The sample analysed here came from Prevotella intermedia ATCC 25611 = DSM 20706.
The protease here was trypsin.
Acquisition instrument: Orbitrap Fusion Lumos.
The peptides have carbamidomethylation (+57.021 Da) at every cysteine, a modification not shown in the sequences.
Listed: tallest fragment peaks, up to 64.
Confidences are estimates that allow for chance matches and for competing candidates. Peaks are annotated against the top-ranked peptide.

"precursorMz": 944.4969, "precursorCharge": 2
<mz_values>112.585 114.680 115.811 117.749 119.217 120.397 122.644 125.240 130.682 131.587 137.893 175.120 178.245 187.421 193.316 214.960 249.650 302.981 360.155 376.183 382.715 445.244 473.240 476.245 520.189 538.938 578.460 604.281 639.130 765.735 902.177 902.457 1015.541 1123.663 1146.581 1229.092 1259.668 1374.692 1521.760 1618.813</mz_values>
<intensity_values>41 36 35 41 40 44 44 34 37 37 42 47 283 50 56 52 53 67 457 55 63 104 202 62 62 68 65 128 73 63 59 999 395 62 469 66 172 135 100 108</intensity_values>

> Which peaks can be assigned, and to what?
m/z 902.457: y8
m/z 1146.581: y10
m/z 360.155: internal PFD
m/z 1015.541: y9
m/z 473.240: internal LPFD
m/z 1259.668: y11
m/z 1374.692: y12
m/z 604.281: internal PFDIM
m/z 1618.813: y14
m/z 1521.760: y13
m/z 476.245: y4
m/z 175.120: y1

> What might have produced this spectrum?
  VGLPFDIMLPLTDETAR: very strong, 99%